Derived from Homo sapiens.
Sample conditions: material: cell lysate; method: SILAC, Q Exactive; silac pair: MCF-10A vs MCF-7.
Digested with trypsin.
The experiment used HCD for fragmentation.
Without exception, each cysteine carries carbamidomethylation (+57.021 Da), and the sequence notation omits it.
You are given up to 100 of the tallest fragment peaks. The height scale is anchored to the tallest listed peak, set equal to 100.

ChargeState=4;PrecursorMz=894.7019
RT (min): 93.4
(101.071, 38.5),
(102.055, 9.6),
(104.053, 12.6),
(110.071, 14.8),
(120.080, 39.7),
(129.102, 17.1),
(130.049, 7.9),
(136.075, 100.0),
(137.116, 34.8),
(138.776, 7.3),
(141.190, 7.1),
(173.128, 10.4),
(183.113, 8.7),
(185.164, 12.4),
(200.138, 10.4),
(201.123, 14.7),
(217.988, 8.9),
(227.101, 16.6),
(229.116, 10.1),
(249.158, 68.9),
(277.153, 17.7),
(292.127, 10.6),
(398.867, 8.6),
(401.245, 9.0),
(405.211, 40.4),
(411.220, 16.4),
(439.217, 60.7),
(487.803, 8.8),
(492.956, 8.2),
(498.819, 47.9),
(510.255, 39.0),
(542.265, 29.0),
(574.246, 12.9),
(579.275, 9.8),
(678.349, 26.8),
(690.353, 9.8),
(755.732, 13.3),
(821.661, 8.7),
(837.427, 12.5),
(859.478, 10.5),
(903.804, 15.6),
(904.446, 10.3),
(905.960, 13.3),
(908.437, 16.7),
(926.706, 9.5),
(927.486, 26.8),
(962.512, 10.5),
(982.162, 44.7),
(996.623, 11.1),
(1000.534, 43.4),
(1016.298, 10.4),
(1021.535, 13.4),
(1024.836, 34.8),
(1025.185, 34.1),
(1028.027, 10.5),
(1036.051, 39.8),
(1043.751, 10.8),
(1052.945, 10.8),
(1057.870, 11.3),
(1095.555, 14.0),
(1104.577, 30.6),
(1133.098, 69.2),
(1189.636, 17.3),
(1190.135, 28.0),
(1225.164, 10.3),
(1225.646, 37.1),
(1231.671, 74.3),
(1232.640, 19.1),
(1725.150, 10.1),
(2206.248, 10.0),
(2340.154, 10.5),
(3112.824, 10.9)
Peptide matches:
- LYQVEYAMEAIGHAGTCLGILAN[Deamidated]DGVLLAAERR (90%)
Modifications: deamidation on N23; Formula: C156H251N43O49S2; Calculated mass: 3574.7912 Da; Explained intensity: 42%; Bond coverage: 11 of 32; Organism: Homo sapiens; Observed mass: 3574.778 Da; Order not fixed by the main ion series: L1-Y2, E5-Y6, M8-E9, G15-R33
Identified fragments:
101.07  immonium Q
102.06  immonium E
104.05  immonium M
110.07  immonium H
136.08  immonium Y
249.16  a2+
277.15  b2+
405.21  b3+
755.73  y22+++
903.80  y26+++
927.49  y27+++
1000.53  y19++
1024.84  y29+++
1036.05  y20++
1057.87  y30+++
1095.56  y21-H2O++
1104.58  y21++
1133.10  y22++
1189.64  y23++
1190.14  y23++ M+1
1225.16  y24++